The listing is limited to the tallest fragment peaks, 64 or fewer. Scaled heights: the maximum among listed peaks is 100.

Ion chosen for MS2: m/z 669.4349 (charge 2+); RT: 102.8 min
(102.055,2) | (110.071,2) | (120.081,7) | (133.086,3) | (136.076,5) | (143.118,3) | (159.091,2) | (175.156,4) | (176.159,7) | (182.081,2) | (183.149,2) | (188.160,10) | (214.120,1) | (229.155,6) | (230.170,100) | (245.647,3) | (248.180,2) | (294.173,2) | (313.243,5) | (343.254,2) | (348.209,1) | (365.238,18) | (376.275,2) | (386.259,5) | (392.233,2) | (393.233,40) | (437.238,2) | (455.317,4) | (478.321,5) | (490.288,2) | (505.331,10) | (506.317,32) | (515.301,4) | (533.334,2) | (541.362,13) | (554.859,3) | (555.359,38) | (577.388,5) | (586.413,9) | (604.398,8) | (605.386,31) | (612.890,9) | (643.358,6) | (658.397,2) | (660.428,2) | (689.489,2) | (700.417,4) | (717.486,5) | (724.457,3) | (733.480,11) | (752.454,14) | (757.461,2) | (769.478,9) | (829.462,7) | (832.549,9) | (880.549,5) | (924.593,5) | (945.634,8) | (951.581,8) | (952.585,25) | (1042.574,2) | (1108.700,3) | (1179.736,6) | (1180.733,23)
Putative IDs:
1. (tmt)-YLVFK(tmt)PL [probable]
Modified residues: a TMT 6/10/11-plex tag on the N-terminus and a TMT 6/10/11-plex tag on K5
Elemental formula: C62[13C]8H110N10[15N]2O13
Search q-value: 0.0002
Measured neutral mass: 1336.855 Da
What each peak is: imm F 120.081, imm Y 136.076, y2 229.155, intact tag 230.170, a1 365.238, b1 393.233, int K(tmt)P 455.317, a2 478.321, int FK(tmt) 505.331, b2 506.317, b5²⁺ 555.359, a3 577.388, y3 586.413, int VFK(tmt) 604.398, b3 605.386, parent-H2O²⁺ 660.428, int LVFK(tmt) 717.486, a4 724.457, y4 733.480, b4 752.454, y5 832.549, y6 945.634

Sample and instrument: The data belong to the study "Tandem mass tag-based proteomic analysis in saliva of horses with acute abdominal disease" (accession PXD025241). In terms of species, the sample is from Equus caballus. Proteins were digested with trypsin. The instrument in this experiment was Q Exactive Plus.